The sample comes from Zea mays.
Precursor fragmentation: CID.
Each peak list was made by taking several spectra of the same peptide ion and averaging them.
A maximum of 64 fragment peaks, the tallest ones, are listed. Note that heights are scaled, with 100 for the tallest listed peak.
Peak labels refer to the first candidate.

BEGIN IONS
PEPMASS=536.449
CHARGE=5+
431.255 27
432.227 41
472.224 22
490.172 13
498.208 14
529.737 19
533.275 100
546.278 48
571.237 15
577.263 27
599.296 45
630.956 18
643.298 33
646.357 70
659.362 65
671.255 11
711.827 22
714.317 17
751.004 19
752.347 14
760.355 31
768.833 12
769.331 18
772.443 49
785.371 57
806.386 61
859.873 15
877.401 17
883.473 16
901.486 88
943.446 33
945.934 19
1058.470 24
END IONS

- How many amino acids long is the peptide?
  Length: 22 residues.

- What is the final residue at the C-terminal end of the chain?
  Arginine, i.e. R.

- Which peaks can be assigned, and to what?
  432.227: y3
533.275: y4
646.357: y5
806.386: y6
943.446: y7
472.224: y7^2+
1058.470: y8
529.737: y8^2+
643.298: y10^2+
711.827: y11^2+
760.355: y12^2+
877.401: y14^2+
945.934: y15^2+
630.956: y15^3+
751.004: y18^3+
671.255: b6-H2O
571.237: b10-H2O^2+
490.172: internal PMC(cam)T
498.208: internal C(cam)TVH
577.263: internal PHNID
714.317: internal PHNIDH

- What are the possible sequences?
  QAPMC(cam)TVHSFPHNIDHC(cam)LTWAR, probability 0.99

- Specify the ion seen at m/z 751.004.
  Assignment for m/z 751.004: y18^3+, i.e. the last 18 residues (CTVHSFPHNIDHCLTWAR), charge 3+.

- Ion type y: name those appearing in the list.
  y3, y4, y5, y6, y7, y8, y10, y11, y12, y14, y15 and y18.

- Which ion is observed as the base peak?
  For m/z 533.275, the assignment is y4: the last 4 residues (TWAR), charge 1+.